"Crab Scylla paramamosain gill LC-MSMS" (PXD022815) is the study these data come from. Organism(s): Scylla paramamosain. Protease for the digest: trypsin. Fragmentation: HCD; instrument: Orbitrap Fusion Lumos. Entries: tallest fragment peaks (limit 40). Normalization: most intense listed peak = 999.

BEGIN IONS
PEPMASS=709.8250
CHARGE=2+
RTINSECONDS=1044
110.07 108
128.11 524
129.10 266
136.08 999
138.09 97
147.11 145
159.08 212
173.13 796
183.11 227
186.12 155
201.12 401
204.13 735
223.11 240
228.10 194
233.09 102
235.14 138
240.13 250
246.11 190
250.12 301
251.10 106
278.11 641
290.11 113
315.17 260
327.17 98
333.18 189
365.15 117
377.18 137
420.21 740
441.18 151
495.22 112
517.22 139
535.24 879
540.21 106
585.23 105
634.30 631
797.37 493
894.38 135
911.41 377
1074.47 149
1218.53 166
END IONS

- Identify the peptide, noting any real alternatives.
  1. VTGSYNYVDSEGK, probability 0.99

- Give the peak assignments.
  129.10 y1-H2O | 136.08 Y immonium | 147.11 y1 | 159.08 int. TG | 173.13 a2 | 183.11 b2-H2O | 186.12 y2-H2O | 201.12 b2 | 204.13 y2 | 223.11 int. SY-CO | 228.10 int. TGS-H2O | 233.09 int. SY-H2O | 240.13 b3-H2O | 246.11 int. TGS | 250.12 int. YN-CO | 251.10 int. SY | 278.11 int. YN | 315.17 y3-H2O | 327.17 b4-H2O | 333.18 y3 | 365.15 int. SYN | 377.18 int. NYV | 420.21 y4 | 441.18 int. YNY | 517.22 y5-H2O | 535.24 y5 | 634.30 y6 | 797.37 y7 | 894.38 y8-NH3 | 911.41 y8 | 1074.47 y9 | 1218.53 y11

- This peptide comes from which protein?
  Cuticle protein 6 (O3P69_007025, A0AAW0V197), residues 101 to 113 (not unique: other genes encoding it, 1).